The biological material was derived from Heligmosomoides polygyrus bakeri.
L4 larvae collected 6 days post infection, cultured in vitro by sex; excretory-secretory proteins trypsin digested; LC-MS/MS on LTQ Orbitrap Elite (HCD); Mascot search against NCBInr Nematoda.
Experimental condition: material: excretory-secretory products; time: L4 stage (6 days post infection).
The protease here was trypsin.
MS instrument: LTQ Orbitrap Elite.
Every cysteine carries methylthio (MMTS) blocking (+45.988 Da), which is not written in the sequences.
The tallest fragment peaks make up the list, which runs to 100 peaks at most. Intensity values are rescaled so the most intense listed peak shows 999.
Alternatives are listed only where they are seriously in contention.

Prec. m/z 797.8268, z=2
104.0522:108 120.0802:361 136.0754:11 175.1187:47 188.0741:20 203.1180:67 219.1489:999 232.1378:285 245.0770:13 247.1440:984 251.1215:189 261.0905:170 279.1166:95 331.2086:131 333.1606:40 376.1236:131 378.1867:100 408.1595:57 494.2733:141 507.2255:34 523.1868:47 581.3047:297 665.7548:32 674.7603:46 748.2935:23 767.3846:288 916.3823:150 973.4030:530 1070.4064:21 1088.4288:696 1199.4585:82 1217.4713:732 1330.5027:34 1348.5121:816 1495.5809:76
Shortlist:
* VFMEDGCWSYVGR - near certain
Molecular formula: C70H99N17O20S3; Calculated monoisotopic mass: 1593.6414 Da; Error: -1.5 ppm; Cleavages seen: 12 of 12; Order not shown by the fragments: none
Peak annotations:
104.0522,Imm-M
120.0802,Imm-F
136.0754,Imm-Y
175.1187,y(1)
219.1489,a(2)
232.1378,y(2)
245.0770,internal-ED
247.1440,b(2)
251.1215,internal-FM-CO
261.0905,internal-ME
279.1166,internal-FM
331.2086,y(3)
378.1867,b(3)
408.1595,internal-FME
494.2733,y(4)
507.2255,b(4)
523.1868,internal-FMED
581.3047,y(5)
665.7548,y(11)-H2O(2+)
674.7603,y(11)(2+)
748.2935,y(12)(2+)
767.3846,y(6)
916.3823,y(7)
973.4030,y(8)
1088.4288,y(9)
1199.4585,y(10)-H2O
1217.4713,y(10)
1330.5027,y(11)-H2O
1348.5121,y(11)
1495.5809,y(12)